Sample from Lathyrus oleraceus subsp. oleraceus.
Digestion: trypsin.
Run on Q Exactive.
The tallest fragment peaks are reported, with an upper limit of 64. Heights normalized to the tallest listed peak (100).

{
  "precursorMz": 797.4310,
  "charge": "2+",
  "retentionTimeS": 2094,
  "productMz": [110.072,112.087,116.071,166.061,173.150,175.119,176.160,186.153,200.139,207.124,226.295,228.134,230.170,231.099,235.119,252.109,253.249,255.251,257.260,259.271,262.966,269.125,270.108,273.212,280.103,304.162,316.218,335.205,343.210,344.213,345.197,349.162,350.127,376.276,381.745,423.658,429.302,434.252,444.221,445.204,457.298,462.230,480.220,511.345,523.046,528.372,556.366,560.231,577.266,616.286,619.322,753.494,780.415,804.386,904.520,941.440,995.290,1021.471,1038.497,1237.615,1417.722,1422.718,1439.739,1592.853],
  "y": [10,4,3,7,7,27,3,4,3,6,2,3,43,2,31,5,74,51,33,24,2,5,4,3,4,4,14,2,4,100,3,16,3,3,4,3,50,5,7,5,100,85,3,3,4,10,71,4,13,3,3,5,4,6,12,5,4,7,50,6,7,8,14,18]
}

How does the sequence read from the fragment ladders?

Precursor m/z = 797.4310, charge = 2+, neutral mass = 1592.847 Da.

The y series is read from the C-terminus and starts from water plus a proton (19.018):
y1 175.119: +156.101 = R
y2 304.162: +129.043 = E
y4 462.230: +158.068 = possibly A + S, or G + T (order not shown)
y(n) 804.386: +342.156 = a gap (residues unknown)
y(n) 941.440: +137.054 = H
y(n) 1038.497: +97.057 = P
MH+ - last y ion: 555.36 = a gap (residues unknown)

b series from the N-terminal end, starting value H+ (1.007):
b1 344.213: +343.206 = N with the terminal +229.16
b2 457.298: +113.085 = L/I
b3 556.366: +99.068 = V
b(n) 904.520: +348.154 = a gap (residues unknown)

From b 904.520, y 804.386 and the neutral mass: 114.04 = N
From b 904.520, y 462.230 and the neutral mass: 228.11 = possibly D + L/I, or E + V, or M + P (order not shown)

These singly charged ions give only part of the sequence: [TMT6plex]-NLVPHN<228.11><158.068>ER. L = Leu or Ile.

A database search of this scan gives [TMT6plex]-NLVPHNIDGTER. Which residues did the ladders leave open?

228.11 Da is ID, whose residues add up to 228.111.
158.068 Da is GT, whose residues add up to 158.069.
Whole peptide: calculated 1592.847 Da, measured 1592.847.

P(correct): 99%
Fragment annotation: 344.213: b1, 457.298: b2, 462.230: y4, 556.366: b3, 1038.497: y9, 429.302: a2, 230.170: tag ion, 235.119: int(PH), 175.119: y1, 349.162: int(PHN), 316.218: a1, 904.520: b6, 110.072: immonium H, 528.372: a3, 1021.471: y9-NH3, 444.221: y4-H2O, 804.386: y7, 207.124: int(PH-CO), 252.109: int(HN), 445.204: y4-NH3, 941.440: y8, 304.162: y2, 560.231: y5-NH3, 112.087: immonium R-NH3, 200.139: int(NI-CO), 480.220: int(HNID), 228.134: int(NI), 231.099: int(TE)